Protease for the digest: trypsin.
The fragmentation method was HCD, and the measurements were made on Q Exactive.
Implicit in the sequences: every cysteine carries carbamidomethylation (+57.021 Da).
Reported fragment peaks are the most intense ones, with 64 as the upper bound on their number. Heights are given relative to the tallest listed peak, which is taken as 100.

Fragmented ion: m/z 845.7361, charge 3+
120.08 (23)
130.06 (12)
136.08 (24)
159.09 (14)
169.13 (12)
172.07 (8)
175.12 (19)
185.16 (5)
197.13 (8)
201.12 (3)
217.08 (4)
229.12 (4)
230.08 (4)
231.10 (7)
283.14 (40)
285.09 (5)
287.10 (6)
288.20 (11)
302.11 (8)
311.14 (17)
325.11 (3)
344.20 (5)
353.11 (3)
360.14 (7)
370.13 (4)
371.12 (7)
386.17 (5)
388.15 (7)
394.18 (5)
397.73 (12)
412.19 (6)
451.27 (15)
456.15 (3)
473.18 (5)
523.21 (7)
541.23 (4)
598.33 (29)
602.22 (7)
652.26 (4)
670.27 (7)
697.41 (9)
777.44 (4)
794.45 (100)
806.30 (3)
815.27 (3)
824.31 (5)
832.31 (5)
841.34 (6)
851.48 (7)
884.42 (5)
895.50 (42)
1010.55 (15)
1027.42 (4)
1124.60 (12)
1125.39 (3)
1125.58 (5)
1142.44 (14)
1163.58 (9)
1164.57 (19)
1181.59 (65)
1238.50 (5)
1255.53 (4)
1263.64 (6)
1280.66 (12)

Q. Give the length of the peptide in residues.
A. Peptide length = 21 residues.

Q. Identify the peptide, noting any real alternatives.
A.
1. FYTEEGNWDLVGNDTPVFYLR (very high, 99%)

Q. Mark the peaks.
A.
794.45 y6
1181.59 y10
895.50 y7
283.14 a2
598.33 y4
136.08 Imm-Y
120.08 Imm-F
1164.57 y10-17
175.12 y1
311.14 b2
451.27 y3
1142.44 b9
159.09 Imm-W
397.73 y6^2
1280.66 y11
169.13 PV-28 internal
288.20 y2
697.41 y5
1163.58 y10-18
172.07 GN internal
302.11 WD internal
197.13 PV internal
388.15 GNDT internal
231.10 TE internal
523.21 b4-18
360.14 TEE internal
670.27 b5
412.19 b3
287.10 GND internal
841.34 b7
1263.64 y11-17
1238.50 b10-17
824.31 b7-17
344.20 PVF internal
473.18 GNWD internal
394.18 b3-18
386.17 VGND internal
541.23 b4
217.08 DT internal
1027.42 b8
229.12 DL internal
1255.53 b10
230.08 ND internal
652.26 b5-18
777.44 y6-17
201.12 DL-28 internal